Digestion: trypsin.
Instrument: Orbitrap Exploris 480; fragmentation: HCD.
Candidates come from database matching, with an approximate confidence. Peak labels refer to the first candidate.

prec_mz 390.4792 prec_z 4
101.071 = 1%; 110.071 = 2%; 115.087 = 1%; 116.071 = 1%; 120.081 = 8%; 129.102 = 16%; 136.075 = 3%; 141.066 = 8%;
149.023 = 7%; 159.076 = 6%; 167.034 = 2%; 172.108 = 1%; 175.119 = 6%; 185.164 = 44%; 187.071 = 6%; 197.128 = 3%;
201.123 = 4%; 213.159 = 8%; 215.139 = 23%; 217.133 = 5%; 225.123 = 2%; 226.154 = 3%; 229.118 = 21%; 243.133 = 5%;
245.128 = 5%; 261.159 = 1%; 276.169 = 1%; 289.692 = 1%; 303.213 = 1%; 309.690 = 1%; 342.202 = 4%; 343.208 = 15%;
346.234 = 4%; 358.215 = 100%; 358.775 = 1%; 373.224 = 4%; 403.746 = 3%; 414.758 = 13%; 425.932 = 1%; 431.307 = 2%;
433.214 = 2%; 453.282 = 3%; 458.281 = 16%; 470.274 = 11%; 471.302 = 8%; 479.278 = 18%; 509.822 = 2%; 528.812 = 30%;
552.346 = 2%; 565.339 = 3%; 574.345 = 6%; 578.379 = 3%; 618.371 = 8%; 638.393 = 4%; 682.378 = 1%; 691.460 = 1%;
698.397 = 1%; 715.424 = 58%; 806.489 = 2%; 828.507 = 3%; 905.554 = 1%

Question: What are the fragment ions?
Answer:
m/z 120.081: imm. F
m/z 159.076: a2
m/z 175.119: y1
m/z 187.071: b2
m/z 289.692: y4^2
m/z 303.213: y2
m/z 346.234: y5^2
m/z 403.746: y6^2
m/z 425.932: y10^3
m/z 431.307: y3
m/z 453.282: y7^2
m/z 458.281: y11^3
m/z 509.822: y8^2
m/z 565.339: y9-H2O^2
m/z 574.345: y9^2
m/z 578.379: y4
m/z 638.393: y10^2
m/z 691.460: y5
m/z 806.489: y6
m/z 905.554: y7

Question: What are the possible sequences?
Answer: {"ADPKEIVDLFKKR": "firm"}
Looks chimeric with: LVEIPFKPAR (3+, m/z 390.57): b2 213.159, b3 342.202, y3 343.208, y4 471.302, y5 618.371, y6 715.424, y7 828.507